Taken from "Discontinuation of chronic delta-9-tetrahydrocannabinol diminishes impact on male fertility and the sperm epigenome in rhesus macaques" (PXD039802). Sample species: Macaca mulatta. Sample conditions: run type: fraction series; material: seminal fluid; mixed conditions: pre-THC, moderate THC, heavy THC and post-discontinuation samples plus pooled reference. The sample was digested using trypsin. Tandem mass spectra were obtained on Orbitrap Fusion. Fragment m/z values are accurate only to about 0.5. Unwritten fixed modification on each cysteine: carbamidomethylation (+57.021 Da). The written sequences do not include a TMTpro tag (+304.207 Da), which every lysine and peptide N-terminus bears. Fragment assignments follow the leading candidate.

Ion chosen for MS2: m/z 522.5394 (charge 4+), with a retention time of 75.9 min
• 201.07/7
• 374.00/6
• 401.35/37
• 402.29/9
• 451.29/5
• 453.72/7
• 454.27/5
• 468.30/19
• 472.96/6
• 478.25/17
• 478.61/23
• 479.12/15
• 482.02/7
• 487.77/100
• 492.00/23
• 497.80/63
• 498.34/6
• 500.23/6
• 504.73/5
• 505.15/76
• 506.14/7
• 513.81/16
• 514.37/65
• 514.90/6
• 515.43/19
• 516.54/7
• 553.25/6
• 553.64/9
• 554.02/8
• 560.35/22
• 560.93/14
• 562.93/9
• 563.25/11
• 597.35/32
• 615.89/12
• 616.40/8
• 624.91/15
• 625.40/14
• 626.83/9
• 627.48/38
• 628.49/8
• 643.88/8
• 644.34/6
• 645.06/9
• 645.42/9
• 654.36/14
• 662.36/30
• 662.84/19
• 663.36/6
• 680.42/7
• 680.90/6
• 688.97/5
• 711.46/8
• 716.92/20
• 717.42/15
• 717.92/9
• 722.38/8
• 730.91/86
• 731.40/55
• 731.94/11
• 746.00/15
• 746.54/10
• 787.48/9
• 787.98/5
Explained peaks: y3 +ILR = 401.35 | y4 +L = 514.37 | y5 +L = 627.48 | y8(2+) +FAH = 492.00 | y9(2+) +H = 560.35 | y10(2+) +E = 624.91 | y11(2+) +Q = 688.97 | y12(2+) +G = 717.42 | y13(2+) +G = 746.00 | y13(3+) = 497.80 | b1 +Y = 468.30 | b2 +E = 597.35 | b3 +G = 654.36 | b4 +G = 711.46 | b7(2+) +QEH = 553.25 | b8(2+) +F = 626.83 | b9(2+) +A = 662.36 | b10(2+) +H = 730.91 | b10(3+) = 487.77 | b11(2+) +L = 787.48 | y3 13C = 402.29 | y5 13C = 628.49
Suggested sequence: YEGGQEHFAHLLILR (very strong, 99%)
Elemental formula: C90[13C]7H148N24[15N]2O25; Precursor error: +0.0 ppm; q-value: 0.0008; Residues whose order the peaks leave open: I13-R15